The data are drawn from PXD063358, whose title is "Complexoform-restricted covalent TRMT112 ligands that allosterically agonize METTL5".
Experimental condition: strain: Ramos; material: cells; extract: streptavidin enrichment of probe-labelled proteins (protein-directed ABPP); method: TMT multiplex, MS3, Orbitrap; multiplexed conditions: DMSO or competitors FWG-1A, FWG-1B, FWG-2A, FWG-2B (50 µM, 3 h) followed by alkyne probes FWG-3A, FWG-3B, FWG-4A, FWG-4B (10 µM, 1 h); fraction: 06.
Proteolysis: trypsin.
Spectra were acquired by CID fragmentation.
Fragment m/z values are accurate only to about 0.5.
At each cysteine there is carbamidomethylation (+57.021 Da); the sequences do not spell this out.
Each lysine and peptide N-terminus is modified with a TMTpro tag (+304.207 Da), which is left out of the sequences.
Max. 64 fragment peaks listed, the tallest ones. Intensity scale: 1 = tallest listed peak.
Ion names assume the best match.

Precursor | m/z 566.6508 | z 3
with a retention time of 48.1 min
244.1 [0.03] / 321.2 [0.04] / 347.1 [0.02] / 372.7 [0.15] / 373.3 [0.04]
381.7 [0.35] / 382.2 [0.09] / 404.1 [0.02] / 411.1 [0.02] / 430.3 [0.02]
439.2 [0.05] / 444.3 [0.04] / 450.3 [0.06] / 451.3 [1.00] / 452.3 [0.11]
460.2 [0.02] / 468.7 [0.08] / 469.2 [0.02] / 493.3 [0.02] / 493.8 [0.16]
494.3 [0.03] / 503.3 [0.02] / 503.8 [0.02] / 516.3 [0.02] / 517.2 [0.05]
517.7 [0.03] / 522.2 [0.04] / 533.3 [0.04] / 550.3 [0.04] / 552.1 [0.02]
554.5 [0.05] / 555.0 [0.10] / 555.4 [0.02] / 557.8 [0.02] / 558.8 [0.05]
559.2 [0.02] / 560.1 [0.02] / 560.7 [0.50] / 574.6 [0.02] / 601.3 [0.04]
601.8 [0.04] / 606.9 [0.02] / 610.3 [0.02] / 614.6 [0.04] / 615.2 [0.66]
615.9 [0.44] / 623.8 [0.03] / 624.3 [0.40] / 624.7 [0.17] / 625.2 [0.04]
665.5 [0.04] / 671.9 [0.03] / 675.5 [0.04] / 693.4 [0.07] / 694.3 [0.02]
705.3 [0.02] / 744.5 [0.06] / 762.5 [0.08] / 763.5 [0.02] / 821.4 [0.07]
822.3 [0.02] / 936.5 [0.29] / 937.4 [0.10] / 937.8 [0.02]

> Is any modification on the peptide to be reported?
No, none to report.

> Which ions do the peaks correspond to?
451.3 → y(1) +K
665.5 → y(3) +TI
762.5 → y(4) +P
381.7 → y(4)^2
503.3 → y(6)^2 +QD
533.3 → b(2) +DL
693.4 → b(3) +C
821.4 → b(4) +Q
936.5 → b(5) +D
468.7 → b(5)^2
517.2 → b(6)^2 +P
624.3 → b(8)^2 +TI
744.5 → y(4)-H2O
372.7 → y(4)-H2O^2
615.2 → b(8)-H2O^2
560.7 → prec-H2O^3
452.3 → y(1) iso1
694.3 → b(3) iso1
763.5 → y(4) iso1
822.3 → b(4) iso1
937.4 → b(5) iso1

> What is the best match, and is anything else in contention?
DLCQDPTIK
Reliability: high, 99%

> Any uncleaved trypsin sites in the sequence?
Missed cleavages: none.